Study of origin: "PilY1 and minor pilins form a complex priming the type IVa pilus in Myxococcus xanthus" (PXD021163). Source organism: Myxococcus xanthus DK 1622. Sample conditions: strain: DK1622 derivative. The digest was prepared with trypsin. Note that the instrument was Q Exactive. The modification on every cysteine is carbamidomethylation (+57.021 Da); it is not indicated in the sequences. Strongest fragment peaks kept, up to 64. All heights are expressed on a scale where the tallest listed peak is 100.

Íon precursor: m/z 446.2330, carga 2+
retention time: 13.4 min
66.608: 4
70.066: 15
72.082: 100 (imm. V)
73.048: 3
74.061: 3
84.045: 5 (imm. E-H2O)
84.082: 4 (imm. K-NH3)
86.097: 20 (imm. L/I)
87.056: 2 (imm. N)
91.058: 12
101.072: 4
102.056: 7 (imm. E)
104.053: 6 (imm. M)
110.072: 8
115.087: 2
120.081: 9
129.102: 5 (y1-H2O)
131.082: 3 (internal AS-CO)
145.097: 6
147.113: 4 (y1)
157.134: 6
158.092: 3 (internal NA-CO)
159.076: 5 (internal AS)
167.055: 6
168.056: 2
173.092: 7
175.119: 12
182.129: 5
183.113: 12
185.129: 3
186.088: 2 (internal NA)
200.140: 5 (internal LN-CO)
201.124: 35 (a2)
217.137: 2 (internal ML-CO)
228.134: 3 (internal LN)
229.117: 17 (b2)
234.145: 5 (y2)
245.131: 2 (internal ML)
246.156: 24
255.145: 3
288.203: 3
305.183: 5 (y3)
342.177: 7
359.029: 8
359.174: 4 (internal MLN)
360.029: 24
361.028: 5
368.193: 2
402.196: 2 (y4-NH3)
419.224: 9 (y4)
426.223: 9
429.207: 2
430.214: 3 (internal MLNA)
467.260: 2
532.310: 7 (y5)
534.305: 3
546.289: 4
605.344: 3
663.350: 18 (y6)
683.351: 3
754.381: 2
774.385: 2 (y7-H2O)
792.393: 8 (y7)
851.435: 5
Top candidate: VEMLNASK
How sure: near certain
Not ruled out: none in contention
Molecular formula: C37H66N10O13S | Monoisotopic mass: 890.4532 Da | Mass error: -1.9 ppm | Explained intensity: 56% | Protein: Type VI secretion protein (MXAN_4808, Q1D304) | Residues: 116-123 | Precursor neutral mass: 890.451 Da | Order not shown by the fragments: none